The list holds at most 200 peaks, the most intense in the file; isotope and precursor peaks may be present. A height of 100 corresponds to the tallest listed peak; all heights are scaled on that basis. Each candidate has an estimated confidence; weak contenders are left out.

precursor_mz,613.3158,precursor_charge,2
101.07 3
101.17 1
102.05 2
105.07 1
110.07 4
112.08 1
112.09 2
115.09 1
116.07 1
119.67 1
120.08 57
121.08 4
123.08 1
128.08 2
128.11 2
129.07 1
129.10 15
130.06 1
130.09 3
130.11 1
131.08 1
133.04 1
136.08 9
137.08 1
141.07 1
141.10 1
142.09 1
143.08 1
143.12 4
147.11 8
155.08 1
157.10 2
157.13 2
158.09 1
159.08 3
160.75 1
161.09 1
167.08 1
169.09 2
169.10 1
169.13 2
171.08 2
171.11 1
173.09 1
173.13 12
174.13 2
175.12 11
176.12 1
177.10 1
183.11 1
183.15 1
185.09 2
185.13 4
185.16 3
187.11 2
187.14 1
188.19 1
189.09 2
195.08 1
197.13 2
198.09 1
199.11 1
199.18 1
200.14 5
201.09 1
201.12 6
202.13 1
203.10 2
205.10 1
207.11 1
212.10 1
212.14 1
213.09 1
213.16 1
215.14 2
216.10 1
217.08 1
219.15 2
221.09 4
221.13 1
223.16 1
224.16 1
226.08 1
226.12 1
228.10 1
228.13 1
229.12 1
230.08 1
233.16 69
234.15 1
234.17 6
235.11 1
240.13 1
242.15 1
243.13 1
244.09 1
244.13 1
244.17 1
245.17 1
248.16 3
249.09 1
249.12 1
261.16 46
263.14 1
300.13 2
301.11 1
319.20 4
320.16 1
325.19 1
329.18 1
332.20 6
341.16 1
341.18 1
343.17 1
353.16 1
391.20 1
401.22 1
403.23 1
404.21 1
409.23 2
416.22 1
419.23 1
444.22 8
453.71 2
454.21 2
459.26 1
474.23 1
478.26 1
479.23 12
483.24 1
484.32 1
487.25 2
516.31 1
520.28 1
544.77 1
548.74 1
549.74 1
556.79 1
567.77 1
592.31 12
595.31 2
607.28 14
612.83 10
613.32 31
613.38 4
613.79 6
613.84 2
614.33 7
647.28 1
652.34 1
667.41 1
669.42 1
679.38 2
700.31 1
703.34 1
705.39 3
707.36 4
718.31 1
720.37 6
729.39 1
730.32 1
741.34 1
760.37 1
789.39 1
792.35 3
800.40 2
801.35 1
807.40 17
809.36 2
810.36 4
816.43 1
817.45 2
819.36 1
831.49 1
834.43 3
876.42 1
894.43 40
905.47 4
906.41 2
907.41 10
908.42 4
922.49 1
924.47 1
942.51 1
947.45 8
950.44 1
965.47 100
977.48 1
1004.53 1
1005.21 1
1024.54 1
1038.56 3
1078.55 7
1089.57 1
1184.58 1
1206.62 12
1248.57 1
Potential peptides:
  FLASSQLC[Carbamidomethyl]ATK, probability 0.99
Theoretical neutral mass: 1224.6173 Da | Error: -0.2 ppm | Matched intensity: 62% | Bonds covered: 10 of 10 | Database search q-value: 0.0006 | Source protein: Protein ROOT INITIATION DEFECTIVE 3 (LOC104242675, A0A1U7XVM8) | Position in protein: 48-58 | Measured neutral mass: 1224.617 Da
Ions assigned: Imm-Q 101.07, Imm-F 120.08, Imm-F iso1 121.08, y1-H2O 129.10, y1-NH3 130.09, y1-H2O iso1 130.11, internal AS-CO 131.08, Imm-C(cam) 133.04, internal AS-H2O 141.07, y1 147.11, internal AT-H2O 155.08, internal LA-CO 157.13, internal AS 159.08, internal AT 173.09, internal LA 185.13, internal SQ-H2O 198.09, internal SQ 216.10, a2 233.16, a2 iso1 234.17, internal QL 242.15, y2 248.16, b2 261.16, y3 319.20, internal SQL 329.18, b3 332.20, b4-H2O 401.22, y7++ 404.21, b4 419.23, y9-H2O++ 474.23, y4 479.23, y9++ 483.24, y5 592.31, p++ 613.32, y6-NH3 703.34, y6 720.37, b7-H2O 729.39, y7-H2O 789.39, y7 807.40, y8-H2O 876.42, y8 894.43, y9-H2O 947.45, y9 965.47, y10 1078.55

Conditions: The sample was obtained from Nicotiana benthamiana. Experimental condition: material: leaf nuclear fractions and isolated Cajal bodies; extract: fluorescence-activated sorted nuclei and particles, crosslink reversed; method: label-free, Orbitrap Exploris 480, top20 HCD; pooled peak list. Digest: trypsin. These are deconvoluted peaks, so an ion of higher charge, the precursor included, can appear at its 1+ m/z.